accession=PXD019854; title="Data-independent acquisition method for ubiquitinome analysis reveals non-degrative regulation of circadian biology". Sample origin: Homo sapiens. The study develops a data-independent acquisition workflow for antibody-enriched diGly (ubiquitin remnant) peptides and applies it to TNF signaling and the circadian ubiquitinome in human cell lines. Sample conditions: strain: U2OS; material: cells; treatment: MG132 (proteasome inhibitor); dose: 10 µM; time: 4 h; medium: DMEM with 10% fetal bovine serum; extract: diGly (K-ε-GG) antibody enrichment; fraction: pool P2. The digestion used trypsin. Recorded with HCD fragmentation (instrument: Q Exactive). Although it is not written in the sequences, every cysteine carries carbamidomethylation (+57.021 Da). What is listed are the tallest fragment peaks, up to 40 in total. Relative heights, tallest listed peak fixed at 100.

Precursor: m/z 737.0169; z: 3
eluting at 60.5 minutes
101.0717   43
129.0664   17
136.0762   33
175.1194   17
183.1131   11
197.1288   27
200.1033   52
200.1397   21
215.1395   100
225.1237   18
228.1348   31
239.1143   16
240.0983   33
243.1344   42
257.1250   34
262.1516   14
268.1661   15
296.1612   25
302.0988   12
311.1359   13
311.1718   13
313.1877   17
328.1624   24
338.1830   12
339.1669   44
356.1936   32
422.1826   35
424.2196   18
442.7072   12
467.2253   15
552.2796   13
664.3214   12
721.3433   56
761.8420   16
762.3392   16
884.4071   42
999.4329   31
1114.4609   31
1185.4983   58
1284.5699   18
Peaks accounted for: imm. Q at 101.0717; imm. Y at 136.0762; y1 at 175.1194; int. AQ at 200.1033; int. QV-CO at 200.1397; a2 at 215.1395; b2-H2O at 225.1237; int. QV at 228.1348; b2 at 243.1344; int. QQ at 257.1250; y2 at 262.1516; b3-H2O at 296.1612; int. ADD at 302.0988; int. LAQ at 313.1877; int. AQQ at 328.1624; int. QQV at 356.1936; y3 at 422.1826; b4-H2O at 424.2196; y6(2+) at 442.7072; b5-H2O at 552.2796; y4 at 664.3214; y5 at 721.3433; y12-H2O(2+) at 761.8420; y12-NH3(2+) at 762.3392; y6 at 884.4071; y7 at 999.4329; y8 at 1114.4609; y9 at 1185.4983; y10 at 1284.5699
Candidate peptides:
1. ELAQQVQQVADDYGK[GG]CSR: 0.99
Chemical formula: C90H145N29O34S
Calculated mass: 2208.0229 Da
Mass error: +2.7 ppm
Backbone bonds with an ion: 11 of 17
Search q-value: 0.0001
Species: Homo sapiens
Observed mass: 2208.029 Da
Order taken from the database: E1-L2, A3-Q8